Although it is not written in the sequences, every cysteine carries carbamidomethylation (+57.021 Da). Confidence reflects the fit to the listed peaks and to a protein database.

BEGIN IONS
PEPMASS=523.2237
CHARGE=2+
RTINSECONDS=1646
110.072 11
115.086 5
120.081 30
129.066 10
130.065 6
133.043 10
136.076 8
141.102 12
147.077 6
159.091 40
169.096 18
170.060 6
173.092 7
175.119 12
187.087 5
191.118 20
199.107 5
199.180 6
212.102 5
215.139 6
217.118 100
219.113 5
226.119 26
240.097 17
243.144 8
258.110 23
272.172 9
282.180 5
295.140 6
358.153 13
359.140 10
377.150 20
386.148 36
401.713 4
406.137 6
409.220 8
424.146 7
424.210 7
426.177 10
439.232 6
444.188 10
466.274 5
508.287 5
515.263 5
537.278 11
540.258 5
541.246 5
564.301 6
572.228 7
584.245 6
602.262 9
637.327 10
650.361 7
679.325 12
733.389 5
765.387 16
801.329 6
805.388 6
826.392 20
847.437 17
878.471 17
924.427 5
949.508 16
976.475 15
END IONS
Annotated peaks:
y2 +PT: 217.118
y3 +C: 377.150
y5 +PQ: 602.262
b2 +EQ: 258.110
b3 +W: 444.188
b4 +P: 541.246
y2-H2O: 199.107
y3-H2O: 359.140
y5-H2O: 584.245
b2-H2O: 240.097
b3-H2O: 426.177
int. PQC: 386.148
int. QWPQ: 540.258
int. WPQC: 572.228
immonium C(cam): 133.043
immonium W: 159.091
Best hit: EQWPQCPT
Probability: 98%
Modified residues: only the fixed ones
Chemical formula: C45H64N12O15S
Calculated monoisotopic mass: 1044.4335 Da
Precursor error: -0.6 ppm
Matched intensity: 40%
Cleavages seen: 5 of 7
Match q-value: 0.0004
Source protein: Cathepsin B (CTSB, P07858)
Location: 88-95
Measured neutral mass: 1044.433 Da
Specificity: one end was not made by the enzyme
Order taken from the database: E1-Q2, P7-T8

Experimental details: The sample derives from Homo sapiens. enzyme=trypsin. Mass spectrometer: Orbitrap Exploris 480. Fragmentation method: HCD.